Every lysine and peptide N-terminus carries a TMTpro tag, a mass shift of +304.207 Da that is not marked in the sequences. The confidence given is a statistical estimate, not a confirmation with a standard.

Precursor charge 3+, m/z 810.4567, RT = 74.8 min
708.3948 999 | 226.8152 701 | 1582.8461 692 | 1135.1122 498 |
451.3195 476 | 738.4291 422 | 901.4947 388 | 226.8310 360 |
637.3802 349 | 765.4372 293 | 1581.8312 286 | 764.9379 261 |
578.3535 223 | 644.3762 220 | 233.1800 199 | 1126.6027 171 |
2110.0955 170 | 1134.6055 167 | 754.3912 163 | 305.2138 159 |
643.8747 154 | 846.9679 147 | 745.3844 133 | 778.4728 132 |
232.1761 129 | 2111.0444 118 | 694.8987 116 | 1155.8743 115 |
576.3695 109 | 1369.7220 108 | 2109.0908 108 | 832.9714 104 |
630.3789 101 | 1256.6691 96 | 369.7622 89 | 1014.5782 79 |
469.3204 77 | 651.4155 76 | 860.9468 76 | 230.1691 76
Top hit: KISW[Dioxidation]MEIYTGEK
Certainty: 0.90
Elemental formula: C92[13C]21H180N18[15N]6O31S | Calculated mass: 2428.3494 Da | Precursor mass error: -0.5 ppm | Intensity explained: 46% | Bond coverage: 8 of 11
Annotation:
708.3948	b6^2
451.3195	y1
738.4291	y4
901.4947	y5
637.3802	y3
765.4372	b7^2 isotope
764.9379	b7^2
578.3535	b4^2
644.3762	b5^2 isotope
1126.6027	y7-NH3
305.2138	whole tag
643.8747	b5^2
1014.5782	y6
469.3204	b3^2

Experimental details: Peptides were generated by digestion with trypsin. For these measurements the instrument was Orbitrap Fusion Lumos.